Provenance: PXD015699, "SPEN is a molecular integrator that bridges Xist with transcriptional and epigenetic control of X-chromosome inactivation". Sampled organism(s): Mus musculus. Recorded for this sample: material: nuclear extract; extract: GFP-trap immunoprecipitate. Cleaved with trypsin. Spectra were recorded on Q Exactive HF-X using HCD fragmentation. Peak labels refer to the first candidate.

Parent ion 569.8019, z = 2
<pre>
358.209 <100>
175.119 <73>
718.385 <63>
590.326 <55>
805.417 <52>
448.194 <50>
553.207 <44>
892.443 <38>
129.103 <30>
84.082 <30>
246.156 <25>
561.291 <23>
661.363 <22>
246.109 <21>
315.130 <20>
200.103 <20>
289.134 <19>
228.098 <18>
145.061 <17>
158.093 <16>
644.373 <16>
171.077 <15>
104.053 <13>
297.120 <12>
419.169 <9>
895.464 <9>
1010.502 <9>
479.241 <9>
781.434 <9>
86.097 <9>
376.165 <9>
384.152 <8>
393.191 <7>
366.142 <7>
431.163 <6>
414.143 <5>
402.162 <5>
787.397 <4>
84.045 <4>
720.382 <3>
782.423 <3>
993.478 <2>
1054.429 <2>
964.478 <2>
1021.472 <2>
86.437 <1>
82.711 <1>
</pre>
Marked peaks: 175.119 is y1, 644.373 is y5, 781.434 is y6, 1010.502 is y8, 964.478 is b8, 158.093 is y1-NH3, 993.478 is y8-NH3, 561.291 is precursor-NH3++, 84.045 is immonium E-H2O, 84.082 is immonium K-NH3, 86.097 is immonium L/I
Best candidate: KDNHNLIER - high, 99%
Modifications: none
Molecular formula: C47H79N17O16
Precursor mass error: +0.2 ppm
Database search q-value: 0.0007